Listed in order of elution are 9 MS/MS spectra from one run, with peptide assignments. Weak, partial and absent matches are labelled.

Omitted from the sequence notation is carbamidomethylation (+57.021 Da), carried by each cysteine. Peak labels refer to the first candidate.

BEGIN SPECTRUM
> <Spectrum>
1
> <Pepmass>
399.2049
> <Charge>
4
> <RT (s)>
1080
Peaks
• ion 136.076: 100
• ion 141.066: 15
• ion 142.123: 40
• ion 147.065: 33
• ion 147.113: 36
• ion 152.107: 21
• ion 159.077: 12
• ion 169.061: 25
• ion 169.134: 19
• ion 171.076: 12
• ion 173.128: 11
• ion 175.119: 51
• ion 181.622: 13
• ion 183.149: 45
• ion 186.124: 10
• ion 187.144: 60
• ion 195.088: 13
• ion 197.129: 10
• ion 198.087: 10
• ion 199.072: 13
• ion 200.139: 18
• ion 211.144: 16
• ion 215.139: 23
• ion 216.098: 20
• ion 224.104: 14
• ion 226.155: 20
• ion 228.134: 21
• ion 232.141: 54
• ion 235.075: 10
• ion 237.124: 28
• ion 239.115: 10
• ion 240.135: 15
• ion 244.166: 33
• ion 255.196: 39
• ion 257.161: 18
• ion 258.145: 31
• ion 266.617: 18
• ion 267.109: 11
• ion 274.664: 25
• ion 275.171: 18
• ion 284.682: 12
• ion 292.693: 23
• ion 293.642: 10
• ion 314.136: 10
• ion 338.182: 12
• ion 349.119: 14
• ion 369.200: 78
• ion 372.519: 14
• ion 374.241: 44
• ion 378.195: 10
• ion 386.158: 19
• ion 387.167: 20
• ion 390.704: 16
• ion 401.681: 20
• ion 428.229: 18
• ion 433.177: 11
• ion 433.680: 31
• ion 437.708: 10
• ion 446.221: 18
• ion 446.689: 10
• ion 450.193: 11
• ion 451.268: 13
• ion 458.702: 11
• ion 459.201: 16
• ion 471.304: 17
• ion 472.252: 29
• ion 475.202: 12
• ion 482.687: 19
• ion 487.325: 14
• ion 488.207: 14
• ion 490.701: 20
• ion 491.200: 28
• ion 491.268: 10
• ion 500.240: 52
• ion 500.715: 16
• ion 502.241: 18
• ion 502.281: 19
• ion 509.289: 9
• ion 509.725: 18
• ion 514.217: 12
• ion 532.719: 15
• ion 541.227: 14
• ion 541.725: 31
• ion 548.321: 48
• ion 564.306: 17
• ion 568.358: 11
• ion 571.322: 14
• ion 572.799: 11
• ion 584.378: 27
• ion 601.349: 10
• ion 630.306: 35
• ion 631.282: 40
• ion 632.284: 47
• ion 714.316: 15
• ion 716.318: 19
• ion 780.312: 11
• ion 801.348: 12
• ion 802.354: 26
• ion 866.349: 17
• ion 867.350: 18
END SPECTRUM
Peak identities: none made
ID: no confident match

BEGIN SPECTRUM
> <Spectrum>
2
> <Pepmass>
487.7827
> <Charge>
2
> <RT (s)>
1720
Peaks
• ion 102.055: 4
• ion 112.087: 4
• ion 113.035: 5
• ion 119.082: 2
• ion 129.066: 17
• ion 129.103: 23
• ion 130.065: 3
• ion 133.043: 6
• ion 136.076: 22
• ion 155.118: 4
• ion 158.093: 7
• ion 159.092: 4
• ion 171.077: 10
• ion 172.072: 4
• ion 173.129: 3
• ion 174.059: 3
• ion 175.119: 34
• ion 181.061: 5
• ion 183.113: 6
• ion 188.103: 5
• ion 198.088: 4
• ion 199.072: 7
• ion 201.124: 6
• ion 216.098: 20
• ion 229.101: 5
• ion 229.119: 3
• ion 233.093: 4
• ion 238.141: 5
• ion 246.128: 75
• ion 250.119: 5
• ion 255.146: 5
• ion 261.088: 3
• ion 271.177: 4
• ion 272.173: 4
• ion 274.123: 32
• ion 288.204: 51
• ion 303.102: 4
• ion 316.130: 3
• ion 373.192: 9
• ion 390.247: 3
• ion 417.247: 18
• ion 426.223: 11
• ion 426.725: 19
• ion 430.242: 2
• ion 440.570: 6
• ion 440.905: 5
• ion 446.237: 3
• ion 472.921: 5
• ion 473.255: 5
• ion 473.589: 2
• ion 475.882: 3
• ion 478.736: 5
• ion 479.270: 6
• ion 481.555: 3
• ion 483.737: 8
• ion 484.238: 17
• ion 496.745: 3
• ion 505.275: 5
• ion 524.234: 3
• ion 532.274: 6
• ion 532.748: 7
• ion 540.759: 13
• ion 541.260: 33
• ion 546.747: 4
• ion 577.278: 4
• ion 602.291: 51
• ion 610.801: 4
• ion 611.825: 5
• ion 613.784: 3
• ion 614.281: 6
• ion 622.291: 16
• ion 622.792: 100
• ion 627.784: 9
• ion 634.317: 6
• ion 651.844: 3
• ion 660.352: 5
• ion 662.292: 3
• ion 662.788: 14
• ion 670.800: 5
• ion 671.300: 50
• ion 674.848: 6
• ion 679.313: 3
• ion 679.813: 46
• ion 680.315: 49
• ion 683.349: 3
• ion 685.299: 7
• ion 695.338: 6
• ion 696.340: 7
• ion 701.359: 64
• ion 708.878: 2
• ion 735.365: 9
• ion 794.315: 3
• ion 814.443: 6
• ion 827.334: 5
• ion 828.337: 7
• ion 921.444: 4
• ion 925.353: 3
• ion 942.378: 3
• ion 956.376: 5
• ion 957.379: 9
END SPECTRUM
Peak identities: none made
ID: unknown
Some peaks fit a peptide that may have been co-isolated: CLVDGGTPR, 2+, precursor 487.74. Ions: y1 at 175.119 | y2 at 272.173 | b2 at 274.123 | b3 at 373.192 | y4 at 430.242 | y6 at 602.291 | y7 at 701.359 | y8 at 814.443

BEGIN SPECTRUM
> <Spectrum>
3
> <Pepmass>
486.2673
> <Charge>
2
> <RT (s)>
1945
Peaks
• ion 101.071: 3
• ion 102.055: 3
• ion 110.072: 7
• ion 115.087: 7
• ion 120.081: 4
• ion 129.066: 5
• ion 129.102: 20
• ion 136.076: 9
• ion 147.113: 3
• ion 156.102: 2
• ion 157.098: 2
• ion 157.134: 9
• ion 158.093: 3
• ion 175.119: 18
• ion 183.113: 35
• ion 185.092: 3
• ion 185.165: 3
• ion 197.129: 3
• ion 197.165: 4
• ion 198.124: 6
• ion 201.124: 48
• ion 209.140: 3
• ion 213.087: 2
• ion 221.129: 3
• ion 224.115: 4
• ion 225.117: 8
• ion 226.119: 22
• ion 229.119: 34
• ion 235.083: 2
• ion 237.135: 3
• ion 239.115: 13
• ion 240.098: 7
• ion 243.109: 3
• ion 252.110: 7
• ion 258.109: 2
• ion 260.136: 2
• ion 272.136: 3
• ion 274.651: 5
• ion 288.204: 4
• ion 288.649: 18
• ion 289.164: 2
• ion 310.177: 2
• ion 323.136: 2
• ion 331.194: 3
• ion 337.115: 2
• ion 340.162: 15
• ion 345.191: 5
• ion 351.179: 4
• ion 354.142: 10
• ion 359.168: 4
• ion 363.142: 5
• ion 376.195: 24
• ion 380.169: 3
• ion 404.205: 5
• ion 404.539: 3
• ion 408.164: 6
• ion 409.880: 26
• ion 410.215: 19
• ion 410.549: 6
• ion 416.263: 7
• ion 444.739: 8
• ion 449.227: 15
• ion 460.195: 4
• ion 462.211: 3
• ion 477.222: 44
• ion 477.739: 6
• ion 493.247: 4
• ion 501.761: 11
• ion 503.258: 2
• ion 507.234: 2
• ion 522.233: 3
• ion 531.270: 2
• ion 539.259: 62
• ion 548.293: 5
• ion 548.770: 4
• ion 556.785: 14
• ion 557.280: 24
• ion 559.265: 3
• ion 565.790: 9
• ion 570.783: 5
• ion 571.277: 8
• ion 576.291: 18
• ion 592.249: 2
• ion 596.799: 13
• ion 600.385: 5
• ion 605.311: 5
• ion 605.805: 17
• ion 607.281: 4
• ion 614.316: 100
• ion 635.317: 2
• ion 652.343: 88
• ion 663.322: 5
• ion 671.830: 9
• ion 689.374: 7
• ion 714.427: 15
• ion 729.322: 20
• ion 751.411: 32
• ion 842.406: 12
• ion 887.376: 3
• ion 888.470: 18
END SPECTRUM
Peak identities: y1 at 175.119 | y2 at 288.204 | y3 at 416.263 | y5 at 600.385 | y6 at 714.427 | b2 at 258.109 | y1-NH3 at 158.093 | b2-H2O at 240.098 | b3-H2O at 354.142 | a1 at 102.055 | imm Q at 101.071
ID: EQNLAQLR, probability 65%
Probable co-eluting peptide: LDPQNHVLYSNR, 3+, precursor 485.92. Ions: b2 at 229.119 | y2 at 289.164 | y3 at 376.195 | y4 at 539.259 | y5 at 652.343 | y6 at 751.411 | y7 at 888.470

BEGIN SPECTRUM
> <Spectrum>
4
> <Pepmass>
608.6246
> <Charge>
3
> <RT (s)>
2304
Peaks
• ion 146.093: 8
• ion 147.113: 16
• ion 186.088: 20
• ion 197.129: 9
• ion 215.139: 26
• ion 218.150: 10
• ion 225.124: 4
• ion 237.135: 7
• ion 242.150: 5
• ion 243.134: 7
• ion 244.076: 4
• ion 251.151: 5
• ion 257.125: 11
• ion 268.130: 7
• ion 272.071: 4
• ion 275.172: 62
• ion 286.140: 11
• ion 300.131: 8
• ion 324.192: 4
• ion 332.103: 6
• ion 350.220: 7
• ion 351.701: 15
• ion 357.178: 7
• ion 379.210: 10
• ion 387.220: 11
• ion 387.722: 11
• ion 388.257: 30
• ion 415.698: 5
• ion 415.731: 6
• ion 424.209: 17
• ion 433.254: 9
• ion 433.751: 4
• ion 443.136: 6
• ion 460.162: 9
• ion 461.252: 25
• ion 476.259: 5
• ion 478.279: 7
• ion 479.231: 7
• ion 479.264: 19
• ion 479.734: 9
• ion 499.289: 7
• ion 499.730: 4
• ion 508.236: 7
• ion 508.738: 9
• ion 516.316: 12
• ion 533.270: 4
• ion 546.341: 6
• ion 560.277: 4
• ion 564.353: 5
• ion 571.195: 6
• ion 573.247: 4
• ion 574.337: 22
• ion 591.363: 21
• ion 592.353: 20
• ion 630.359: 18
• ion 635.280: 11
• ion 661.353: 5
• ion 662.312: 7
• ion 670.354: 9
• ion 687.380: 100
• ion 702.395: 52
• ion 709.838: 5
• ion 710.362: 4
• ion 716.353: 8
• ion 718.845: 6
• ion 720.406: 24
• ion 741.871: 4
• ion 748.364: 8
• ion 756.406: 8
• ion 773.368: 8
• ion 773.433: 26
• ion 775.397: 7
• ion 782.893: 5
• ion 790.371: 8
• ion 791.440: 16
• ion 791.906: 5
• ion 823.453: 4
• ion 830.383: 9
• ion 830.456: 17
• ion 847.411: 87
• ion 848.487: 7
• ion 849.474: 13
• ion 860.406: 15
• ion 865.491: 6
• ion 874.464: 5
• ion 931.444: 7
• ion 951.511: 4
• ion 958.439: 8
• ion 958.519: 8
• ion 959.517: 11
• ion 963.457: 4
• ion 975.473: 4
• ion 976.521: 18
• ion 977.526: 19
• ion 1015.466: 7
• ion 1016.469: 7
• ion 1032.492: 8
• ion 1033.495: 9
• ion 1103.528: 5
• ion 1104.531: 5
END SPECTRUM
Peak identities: y4 at 533.270 | y5 at 662.312 | y6 at 790.371 | b5 at 635.280 | b6 at 748.364 | b8 at 963.457
ID: RFDSELSQAQEETQR, probability 60%
Probable co-eluting peptide: EIVHIQAGQCGNQIGAK, 3+, precursor 608.31. Ions: y1 at 147.113 | y2 at 218.150 | b2 at 243.134 | y3 at 275.172 | y4 at 388.257 | b4 at 479.264 | y5 at 516.316 | y6 at 630.359 | y7 at 687.380 | b6 at 720.406 | b7 at 791.440 | y8 at 847.411 | y9 at 975.473 | b9 at 976.521 | y10 at 1032.492 | y11 at 1103.528

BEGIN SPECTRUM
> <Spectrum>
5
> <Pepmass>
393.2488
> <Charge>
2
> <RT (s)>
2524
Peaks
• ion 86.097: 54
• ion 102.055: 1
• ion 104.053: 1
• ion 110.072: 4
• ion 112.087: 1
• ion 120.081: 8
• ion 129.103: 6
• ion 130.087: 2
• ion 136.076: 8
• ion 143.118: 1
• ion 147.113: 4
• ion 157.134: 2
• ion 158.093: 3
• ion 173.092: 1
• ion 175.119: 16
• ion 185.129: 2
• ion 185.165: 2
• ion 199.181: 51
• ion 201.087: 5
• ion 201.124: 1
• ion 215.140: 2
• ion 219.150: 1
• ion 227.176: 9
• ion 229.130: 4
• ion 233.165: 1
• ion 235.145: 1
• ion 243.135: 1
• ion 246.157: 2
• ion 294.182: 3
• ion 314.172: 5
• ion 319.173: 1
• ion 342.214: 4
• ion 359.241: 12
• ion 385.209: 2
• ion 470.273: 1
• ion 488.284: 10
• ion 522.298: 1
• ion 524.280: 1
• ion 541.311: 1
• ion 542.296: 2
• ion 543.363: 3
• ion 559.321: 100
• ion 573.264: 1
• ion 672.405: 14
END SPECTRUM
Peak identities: y1 at 175.119 | y2 at 246.157 | y3 at 359.241 | y4 at 488.284 | y5 at 559.321 | y6 at 672.405 | b2 at 227.176 | y1-NH3 at 158.093 | y2-NH3 at 229.130 | y3-NH3 at 342.214 | y4-H2O at 470.273 | y5-H2O at 541.311 | y5-NH3 at 542.296 | a2 at 199.181 | IA-CO internal at 157.134 | AE-CO internal at 173.092 | IA internal at 185.129 | AE internal at 201.087 | EL-CO internal at 215.140 | EL internal at 243.135 | IAE internal at 314.172 | AELA internal at 385.209 | imm L/I at 86.097 | imm E at 102.055 | imm R-NH3 at 112.087
ID: LIAELAR, probability 95%
PTMs: none
Backbone bonds with an ion: 6 of 6
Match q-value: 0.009
Stretches of unproven order: none

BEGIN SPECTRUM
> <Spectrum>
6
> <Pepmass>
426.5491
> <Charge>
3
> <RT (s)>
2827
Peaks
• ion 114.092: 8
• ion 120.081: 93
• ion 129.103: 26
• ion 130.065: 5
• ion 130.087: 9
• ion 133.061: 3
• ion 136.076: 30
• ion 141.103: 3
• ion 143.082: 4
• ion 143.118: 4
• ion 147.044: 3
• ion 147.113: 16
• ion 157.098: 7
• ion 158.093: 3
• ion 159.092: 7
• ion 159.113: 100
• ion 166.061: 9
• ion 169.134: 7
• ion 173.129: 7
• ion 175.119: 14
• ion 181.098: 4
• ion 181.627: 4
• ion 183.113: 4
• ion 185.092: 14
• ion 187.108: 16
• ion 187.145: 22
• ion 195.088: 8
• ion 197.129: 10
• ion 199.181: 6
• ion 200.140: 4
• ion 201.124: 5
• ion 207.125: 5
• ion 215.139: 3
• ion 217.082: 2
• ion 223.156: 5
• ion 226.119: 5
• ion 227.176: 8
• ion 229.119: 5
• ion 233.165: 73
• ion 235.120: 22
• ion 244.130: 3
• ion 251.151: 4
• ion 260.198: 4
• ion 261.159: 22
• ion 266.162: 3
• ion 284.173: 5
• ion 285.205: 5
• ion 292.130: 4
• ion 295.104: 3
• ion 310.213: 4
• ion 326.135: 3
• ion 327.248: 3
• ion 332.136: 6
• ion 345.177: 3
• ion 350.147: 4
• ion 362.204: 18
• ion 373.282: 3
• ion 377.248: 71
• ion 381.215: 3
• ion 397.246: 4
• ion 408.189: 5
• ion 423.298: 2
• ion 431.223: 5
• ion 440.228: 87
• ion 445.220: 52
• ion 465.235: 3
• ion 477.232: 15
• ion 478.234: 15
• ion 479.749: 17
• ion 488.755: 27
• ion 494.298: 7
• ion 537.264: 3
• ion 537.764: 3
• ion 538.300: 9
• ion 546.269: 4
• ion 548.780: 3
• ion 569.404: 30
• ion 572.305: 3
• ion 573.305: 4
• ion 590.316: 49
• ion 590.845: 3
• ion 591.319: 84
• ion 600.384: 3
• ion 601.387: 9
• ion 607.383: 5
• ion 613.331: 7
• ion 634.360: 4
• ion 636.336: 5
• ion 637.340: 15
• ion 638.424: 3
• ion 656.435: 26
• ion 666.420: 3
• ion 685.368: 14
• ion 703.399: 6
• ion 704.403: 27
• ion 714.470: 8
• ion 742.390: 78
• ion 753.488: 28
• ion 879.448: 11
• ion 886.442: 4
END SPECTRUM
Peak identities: none made
ID: no confident match

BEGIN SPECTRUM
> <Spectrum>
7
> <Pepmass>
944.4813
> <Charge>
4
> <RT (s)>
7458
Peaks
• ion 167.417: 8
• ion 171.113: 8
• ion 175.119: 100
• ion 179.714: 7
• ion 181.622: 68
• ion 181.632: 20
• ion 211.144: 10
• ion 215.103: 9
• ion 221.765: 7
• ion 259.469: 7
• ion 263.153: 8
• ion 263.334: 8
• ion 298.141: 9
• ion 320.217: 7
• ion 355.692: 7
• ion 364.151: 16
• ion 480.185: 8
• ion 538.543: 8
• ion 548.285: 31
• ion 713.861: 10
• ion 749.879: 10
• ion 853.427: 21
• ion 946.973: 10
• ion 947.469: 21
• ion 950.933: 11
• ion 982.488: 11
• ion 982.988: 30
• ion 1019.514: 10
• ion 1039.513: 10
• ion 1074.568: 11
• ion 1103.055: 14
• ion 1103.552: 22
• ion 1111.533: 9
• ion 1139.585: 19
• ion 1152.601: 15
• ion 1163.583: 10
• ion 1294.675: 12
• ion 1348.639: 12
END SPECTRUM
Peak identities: none made
ID: no reliable match

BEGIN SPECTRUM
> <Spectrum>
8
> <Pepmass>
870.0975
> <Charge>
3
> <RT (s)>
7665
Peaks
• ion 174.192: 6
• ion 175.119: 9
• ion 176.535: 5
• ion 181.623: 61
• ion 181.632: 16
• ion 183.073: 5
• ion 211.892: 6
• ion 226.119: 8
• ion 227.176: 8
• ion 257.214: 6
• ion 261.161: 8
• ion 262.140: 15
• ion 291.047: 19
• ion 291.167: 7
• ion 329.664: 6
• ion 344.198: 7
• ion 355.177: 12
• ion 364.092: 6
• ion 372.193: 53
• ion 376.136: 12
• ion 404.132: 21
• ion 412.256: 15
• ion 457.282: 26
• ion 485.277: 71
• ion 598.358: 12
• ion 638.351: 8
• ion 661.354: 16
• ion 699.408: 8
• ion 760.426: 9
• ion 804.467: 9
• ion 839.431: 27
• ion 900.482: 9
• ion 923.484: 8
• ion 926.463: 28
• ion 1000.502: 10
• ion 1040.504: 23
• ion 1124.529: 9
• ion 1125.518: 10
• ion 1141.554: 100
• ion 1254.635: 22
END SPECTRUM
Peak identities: none made
ID: no reliable match

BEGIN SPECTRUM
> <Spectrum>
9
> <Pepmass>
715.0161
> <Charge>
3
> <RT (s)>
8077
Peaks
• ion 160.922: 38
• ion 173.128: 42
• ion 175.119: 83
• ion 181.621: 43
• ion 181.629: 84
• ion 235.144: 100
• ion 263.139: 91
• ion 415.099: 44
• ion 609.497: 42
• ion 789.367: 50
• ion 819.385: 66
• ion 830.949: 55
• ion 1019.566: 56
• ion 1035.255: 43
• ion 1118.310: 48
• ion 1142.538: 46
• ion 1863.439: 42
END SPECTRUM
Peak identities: none made
ID: unidentified

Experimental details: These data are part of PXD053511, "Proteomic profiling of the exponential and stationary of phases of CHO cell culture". Origin (species): Cricetulus griseus. Digestion: trypsin. Peptides were fragmented with HCD and the spectra were recorded on Orbitrap Eclipse.